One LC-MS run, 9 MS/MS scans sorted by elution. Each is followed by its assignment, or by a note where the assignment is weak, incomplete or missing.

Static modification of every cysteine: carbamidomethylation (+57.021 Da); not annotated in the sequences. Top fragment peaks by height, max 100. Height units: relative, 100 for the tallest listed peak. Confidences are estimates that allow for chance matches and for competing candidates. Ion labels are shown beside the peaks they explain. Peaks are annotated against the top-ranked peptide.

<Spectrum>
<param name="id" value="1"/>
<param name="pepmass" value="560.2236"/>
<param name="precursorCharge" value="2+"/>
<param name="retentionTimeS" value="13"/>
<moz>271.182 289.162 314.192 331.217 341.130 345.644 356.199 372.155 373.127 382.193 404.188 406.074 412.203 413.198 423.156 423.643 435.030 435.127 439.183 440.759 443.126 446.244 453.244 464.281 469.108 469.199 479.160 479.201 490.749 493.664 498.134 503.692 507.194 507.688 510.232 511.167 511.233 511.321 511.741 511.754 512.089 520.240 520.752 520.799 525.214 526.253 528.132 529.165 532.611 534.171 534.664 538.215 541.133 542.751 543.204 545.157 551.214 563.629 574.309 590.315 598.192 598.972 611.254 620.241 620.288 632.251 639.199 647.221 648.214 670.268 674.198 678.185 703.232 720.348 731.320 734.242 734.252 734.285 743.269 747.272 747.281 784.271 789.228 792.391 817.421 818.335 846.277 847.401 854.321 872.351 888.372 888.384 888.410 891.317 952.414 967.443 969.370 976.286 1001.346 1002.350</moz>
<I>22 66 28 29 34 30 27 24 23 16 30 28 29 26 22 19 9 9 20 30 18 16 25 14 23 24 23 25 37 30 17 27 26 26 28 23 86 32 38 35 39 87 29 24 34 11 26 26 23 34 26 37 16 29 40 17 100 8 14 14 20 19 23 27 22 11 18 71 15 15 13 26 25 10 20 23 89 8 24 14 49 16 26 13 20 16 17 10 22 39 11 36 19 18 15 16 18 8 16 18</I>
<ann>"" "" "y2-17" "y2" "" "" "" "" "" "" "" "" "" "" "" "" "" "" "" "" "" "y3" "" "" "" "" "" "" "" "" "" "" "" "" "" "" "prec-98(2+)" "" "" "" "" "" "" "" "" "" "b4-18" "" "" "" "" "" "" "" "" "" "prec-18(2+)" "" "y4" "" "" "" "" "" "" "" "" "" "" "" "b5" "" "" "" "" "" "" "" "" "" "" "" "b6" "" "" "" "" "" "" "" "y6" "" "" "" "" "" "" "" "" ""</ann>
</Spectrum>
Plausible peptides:
1. ACAY[Phospho]QDRR (confidence 90%)
Calculated mass: 1118.4328 Da
Cleavages seen: 4 of 7
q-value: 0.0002
From protein: Abasic site processing protein HMCES (HMCES, Q96FZ2)
Order taken from the database: A1-C2, A3-Y4

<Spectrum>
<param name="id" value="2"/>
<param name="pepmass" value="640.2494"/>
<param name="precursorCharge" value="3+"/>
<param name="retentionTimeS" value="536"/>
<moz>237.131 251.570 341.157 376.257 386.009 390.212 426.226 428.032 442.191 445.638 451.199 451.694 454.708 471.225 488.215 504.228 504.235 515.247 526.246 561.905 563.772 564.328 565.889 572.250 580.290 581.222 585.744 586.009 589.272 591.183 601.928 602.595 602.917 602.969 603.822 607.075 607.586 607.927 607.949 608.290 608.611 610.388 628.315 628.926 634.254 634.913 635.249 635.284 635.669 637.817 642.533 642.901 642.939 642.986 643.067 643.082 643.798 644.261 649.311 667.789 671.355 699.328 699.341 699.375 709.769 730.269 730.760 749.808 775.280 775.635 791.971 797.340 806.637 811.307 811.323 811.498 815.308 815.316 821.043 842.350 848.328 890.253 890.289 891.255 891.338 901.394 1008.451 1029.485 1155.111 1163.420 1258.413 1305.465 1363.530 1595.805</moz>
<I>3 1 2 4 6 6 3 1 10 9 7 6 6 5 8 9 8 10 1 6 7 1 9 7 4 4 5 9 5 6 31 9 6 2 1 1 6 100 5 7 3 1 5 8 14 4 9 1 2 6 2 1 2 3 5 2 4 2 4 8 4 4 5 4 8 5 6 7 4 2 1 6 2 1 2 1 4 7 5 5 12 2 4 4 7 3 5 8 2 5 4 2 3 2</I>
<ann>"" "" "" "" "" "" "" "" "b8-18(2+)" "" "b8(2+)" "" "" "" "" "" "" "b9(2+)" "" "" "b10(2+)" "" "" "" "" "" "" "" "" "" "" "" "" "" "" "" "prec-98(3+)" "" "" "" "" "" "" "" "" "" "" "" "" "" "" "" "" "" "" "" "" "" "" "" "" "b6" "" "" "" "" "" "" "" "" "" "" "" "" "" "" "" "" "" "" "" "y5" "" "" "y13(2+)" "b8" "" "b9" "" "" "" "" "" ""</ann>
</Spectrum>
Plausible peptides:
1. HSHVHTSDKPY[Phospho]Y[Phospho]CK (confidence 90%)
Calculated mass: 1917.7271 Da
Cleavages seen: 5 of 13
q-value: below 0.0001
From protein: Zinc finger protein ZIC 5 (ZIC5, Q96T25)
Order taken from the database: S2-T6, S7-D8, Y11-K14

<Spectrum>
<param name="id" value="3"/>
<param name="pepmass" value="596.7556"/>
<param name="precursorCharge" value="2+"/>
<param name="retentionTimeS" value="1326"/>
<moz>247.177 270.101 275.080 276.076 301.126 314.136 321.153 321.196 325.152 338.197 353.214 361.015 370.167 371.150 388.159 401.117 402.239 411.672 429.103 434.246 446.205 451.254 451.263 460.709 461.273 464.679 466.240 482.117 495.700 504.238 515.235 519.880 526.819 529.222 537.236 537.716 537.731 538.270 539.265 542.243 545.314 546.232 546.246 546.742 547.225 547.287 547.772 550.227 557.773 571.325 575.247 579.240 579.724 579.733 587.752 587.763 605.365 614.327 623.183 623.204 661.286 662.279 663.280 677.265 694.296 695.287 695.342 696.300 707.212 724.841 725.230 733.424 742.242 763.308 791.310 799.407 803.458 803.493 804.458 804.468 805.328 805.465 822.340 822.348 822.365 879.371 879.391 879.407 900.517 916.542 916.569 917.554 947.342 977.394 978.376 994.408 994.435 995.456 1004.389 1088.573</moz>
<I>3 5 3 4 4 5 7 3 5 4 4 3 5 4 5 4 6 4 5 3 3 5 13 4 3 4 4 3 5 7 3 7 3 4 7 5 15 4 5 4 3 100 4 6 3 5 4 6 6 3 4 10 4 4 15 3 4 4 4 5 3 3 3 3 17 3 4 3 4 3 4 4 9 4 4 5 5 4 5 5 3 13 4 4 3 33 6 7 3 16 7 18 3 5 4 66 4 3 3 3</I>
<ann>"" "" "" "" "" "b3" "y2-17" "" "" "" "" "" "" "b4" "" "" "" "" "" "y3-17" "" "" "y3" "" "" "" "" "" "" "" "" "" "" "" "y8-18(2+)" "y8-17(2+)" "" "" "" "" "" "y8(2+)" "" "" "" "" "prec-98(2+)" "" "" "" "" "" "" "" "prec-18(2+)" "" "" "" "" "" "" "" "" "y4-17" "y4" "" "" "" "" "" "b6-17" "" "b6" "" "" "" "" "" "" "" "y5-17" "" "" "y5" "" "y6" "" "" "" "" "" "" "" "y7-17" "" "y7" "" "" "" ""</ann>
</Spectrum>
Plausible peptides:
1. TPDGQY[Phospho]IYR (confidence 98%)
Calculated mass: 1191.4962 Da
Cleavages seen: 6 of 8
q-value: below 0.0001
From protein: Chromosome transmission fidelity protein 18 homolog (CHTF18, Q8WVB6)
Order taken from the database: I7-R9

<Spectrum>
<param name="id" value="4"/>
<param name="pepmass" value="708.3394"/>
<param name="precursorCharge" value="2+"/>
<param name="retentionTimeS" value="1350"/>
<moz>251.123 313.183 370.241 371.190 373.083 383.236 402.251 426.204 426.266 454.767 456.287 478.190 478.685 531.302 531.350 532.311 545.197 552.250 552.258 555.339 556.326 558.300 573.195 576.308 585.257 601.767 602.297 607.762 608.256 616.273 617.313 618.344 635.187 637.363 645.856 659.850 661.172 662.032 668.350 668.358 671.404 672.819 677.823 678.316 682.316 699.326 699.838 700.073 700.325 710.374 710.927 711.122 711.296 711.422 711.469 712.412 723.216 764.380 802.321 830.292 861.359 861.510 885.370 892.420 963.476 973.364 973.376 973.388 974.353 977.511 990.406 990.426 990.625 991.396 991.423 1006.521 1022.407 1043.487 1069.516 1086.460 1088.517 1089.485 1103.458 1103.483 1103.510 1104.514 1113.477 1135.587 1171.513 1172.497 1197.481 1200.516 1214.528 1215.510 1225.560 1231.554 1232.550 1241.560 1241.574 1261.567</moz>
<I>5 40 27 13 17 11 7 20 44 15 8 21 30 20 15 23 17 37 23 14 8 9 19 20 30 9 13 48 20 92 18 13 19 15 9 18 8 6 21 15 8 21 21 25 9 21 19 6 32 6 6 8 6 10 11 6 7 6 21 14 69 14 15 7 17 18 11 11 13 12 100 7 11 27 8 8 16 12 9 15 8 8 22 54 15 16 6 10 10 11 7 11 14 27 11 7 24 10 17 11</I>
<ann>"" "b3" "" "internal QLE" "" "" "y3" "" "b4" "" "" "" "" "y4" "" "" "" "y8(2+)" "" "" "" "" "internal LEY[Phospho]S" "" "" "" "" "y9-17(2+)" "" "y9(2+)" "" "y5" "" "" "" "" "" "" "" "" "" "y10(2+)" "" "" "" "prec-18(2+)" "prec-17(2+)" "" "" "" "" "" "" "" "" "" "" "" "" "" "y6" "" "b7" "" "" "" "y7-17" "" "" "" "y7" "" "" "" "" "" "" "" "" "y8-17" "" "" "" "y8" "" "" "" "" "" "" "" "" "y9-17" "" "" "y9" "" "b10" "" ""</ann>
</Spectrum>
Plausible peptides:
1. AIQLEY[Phospho]SEARR (confidence 99%)
Calculated mass: 1414.6606 Da
Cleavages seen: 9 of 10
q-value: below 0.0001
From protein: 26S proteasome non-ATPase regulatory subunit 3 (PSMD3, O43242)
Order taken from the database: A9-R10

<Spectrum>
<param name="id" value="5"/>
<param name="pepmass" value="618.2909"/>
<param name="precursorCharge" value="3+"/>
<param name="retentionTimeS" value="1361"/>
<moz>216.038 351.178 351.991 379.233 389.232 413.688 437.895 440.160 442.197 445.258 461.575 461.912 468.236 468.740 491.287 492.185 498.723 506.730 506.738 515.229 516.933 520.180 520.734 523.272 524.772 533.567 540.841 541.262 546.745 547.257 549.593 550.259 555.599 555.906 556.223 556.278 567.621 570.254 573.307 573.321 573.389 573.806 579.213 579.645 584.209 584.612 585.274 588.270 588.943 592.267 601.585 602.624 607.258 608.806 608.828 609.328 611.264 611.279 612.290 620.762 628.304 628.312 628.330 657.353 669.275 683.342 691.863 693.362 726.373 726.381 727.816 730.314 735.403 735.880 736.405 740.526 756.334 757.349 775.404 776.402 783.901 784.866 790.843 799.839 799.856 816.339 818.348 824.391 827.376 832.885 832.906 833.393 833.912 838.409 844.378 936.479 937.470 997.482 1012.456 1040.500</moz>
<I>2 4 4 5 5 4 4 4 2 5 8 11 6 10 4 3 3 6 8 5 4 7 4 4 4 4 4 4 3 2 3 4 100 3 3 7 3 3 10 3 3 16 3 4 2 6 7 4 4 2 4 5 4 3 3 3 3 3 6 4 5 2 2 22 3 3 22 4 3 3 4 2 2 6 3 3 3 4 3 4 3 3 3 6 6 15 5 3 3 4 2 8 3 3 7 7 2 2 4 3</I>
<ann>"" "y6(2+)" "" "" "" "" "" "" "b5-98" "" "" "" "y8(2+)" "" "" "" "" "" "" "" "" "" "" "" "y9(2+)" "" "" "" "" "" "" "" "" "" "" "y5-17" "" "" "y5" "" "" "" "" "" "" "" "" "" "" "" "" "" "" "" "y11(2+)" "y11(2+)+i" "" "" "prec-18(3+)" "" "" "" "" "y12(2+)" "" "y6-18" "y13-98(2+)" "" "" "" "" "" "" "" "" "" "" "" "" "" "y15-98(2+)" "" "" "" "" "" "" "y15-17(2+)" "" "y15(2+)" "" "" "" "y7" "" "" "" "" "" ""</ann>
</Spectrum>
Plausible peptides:
1. TSPSS[Phospho]PAPLPHQEATPR (confidence 95%)
Calculated mass: 1851.8516 Da
Cleavages seen: 8 of 16
From protein: Anion exchange protein 2 (SLC4A2, P04920)
Order taken from the database: T1-S2, P3-S5, A7-P8, E13-R17

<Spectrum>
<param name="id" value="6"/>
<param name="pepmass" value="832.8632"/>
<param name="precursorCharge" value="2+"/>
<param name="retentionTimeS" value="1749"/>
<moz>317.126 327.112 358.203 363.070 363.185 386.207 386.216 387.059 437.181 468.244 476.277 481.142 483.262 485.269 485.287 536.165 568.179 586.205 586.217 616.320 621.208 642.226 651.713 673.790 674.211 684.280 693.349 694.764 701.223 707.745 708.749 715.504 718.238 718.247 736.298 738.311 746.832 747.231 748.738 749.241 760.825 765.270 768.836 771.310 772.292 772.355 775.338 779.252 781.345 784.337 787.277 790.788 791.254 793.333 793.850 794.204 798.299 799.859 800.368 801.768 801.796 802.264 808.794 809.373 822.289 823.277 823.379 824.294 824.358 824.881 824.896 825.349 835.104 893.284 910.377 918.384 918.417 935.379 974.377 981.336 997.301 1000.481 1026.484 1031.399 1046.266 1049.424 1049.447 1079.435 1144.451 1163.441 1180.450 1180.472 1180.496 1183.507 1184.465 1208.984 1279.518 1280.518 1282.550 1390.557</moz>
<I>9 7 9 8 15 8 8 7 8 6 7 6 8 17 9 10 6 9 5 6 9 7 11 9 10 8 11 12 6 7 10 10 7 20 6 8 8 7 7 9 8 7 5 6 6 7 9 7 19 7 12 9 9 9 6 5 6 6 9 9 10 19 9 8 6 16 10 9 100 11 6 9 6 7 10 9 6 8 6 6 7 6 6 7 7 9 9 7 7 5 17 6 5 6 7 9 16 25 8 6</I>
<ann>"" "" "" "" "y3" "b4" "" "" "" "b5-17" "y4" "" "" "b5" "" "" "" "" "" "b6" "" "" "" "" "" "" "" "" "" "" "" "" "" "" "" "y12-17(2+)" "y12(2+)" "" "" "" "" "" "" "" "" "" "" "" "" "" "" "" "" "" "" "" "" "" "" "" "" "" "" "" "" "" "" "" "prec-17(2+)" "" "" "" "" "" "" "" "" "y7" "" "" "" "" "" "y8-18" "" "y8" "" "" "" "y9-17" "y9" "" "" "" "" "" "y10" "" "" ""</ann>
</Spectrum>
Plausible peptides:
1. ATNVVMNY[Phospho]SEIESK (confidence 98%)
Calculated mass: 1663.7165 Da
Cleavages seen: 7 of 13
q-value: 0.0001
From protein: Clathrin interactor 1 (CLINT1, Q14677)
Order taken from the database: A1-T2, N3-V4, Y8-E10, E12-K14

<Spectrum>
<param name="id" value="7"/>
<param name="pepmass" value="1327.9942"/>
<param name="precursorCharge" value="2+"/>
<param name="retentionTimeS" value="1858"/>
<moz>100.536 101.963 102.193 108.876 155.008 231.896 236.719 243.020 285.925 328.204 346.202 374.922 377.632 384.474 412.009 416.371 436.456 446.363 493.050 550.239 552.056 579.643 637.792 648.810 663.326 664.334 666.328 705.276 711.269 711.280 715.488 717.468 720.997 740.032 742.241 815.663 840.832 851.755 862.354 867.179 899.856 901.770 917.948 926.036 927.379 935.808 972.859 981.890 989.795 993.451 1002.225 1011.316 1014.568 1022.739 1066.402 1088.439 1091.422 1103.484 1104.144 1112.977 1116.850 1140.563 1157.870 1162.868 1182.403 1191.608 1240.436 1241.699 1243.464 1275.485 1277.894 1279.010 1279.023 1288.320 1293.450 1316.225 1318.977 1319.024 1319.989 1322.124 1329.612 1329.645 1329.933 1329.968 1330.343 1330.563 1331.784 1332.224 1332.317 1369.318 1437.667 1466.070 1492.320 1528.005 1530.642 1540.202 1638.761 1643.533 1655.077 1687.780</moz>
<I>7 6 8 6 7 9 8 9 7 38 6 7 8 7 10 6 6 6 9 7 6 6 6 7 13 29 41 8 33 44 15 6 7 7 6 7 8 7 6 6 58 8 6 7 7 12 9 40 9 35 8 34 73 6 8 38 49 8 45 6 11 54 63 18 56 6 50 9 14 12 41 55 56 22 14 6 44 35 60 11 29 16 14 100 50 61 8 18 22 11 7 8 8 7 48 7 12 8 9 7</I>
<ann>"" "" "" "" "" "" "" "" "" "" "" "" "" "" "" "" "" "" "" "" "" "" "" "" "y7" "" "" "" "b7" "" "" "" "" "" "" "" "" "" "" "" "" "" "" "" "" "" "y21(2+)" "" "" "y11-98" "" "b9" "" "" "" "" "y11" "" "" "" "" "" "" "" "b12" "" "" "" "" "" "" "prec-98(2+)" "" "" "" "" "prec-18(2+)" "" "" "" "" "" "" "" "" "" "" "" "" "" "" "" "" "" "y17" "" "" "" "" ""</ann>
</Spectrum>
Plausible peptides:
1. GFGDGYNGY[Phospho]GGGPGGGNFGGS[Phospho]PGYGGGR (confidence 50%)
2. GFGDGY[Phospho]NGYGGGPGGGNFGGS[Phospho]PGYGGGR (confidence 10%)
These differ only in where the modification sits.

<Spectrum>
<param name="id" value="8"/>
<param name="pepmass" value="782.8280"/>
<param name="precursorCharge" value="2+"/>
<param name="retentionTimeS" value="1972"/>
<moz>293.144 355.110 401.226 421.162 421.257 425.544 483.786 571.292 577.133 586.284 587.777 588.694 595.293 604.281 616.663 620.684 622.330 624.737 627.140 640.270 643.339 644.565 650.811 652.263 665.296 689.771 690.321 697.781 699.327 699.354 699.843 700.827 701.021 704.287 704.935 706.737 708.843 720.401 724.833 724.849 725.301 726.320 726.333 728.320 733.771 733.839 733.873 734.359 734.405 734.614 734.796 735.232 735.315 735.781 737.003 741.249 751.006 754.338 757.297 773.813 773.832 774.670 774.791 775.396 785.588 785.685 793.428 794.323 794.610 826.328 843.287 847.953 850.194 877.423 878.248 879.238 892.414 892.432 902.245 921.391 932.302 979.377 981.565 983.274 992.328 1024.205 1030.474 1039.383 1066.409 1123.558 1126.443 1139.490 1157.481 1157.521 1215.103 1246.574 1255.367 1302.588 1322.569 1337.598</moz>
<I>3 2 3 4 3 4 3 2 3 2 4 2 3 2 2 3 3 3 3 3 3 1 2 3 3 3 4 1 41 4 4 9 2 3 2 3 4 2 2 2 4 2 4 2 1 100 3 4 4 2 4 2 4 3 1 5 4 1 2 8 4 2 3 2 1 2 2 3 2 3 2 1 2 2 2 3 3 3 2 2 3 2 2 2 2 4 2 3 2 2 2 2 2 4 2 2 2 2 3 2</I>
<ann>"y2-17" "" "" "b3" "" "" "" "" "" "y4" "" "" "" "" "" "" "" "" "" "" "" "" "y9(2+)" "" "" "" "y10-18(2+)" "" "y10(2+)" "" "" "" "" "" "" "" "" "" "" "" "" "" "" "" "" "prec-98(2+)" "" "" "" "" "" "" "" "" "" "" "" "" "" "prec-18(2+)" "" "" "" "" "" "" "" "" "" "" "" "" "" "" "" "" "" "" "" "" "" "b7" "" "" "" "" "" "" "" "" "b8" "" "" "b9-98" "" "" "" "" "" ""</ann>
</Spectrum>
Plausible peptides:
1. S[Phospho]PRDWEQFEYK (confidence 98%)
Calculated mass: 1563.6395 Da
Cleavages seen: 5 of 10
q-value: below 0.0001
From protein: Nuclear mitotic apparatus protein 1 (NUMA1, Q14980)
Order taken from the database: D4-Q7, E9-K11

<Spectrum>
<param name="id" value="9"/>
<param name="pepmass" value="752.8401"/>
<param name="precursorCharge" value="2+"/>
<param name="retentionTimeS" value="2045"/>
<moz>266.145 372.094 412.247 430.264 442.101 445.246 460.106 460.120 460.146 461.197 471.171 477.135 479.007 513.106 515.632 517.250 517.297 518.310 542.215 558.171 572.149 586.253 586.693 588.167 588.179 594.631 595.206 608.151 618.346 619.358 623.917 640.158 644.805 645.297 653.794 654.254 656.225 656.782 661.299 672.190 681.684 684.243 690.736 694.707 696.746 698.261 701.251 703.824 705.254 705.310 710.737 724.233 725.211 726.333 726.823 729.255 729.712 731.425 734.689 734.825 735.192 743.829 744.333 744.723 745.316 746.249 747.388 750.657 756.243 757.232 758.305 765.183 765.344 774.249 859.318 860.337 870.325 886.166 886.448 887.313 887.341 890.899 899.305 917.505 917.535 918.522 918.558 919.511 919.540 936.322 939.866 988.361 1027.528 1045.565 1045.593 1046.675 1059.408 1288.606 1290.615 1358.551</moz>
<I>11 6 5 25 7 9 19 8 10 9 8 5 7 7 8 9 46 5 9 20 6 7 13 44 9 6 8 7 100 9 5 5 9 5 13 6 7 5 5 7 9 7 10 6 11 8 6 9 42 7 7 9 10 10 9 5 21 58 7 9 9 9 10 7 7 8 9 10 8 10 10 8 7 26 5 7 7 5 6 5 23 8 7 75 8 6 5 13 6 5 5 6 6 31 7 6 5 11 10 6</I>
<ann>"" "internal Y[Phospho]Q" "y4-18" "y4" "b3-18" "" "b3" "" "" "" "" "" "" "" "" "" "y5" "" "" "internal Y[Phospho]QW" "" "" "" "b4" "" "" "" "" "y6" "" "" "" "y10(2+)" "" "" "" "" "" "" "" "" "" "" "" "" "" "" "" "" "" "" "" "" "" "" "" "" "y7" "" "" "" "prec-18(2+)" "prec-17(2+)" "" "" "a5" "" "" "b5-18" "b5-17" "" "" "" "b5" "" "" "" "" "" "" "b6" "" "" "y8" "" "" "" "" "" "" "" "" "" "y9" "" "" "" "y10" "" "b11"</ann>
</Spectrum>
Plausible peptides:
1. SEY[Phospho]QWITSPSVK (confidence 99%)
Calculated mass: 1503.6647 Da
Cleavages seen: 8 of 11
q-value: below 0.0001
From protein: Centrosomal protein of 78 kDa (CEP78, Q5JTW2)
Order taken from the database: S1-E2, P9-V11

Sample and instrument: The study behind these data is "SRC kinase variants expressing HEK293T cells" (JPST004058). Species of origin: Homo sapiens. The sample: strain: HEK293T; material: cell lysate; extract: TiO2 phosphopeptide enrichment. The peptides come from proteins digested with trypsin.